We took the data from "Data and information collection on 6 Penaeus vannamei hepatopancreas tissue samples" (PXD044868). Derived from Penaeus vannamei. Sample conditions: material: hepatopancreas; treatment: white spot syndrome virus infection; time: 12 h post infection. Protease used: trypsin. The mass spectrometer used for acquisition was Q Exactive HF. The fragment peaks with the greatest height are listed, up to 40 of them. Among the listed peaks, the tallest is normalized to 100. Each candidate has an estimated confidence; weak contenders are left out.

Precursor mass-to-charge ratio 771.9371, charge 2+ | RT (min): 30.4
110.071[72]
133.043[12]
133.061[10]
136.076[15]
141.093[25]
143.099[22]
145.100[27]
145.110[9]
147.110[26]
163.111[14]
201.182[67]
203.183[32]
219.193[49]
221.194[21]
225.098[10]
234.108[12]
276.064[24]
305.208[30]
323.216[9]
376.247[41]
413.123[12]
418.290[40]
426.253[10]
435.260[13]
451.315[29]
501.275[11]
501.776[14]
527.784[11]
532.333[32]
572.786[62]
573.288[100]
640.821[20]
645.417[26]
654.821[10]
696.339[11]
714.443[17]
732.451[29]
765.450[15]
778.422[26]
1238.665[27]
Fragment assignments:
b1 376.247
y1 451.315
y3 765.450
b5 778.422
Plausible peptides:
1) [+304.2054]-ATSVDWQK[+304.2054] - very low
Measured neutral mass: 1541.860 Da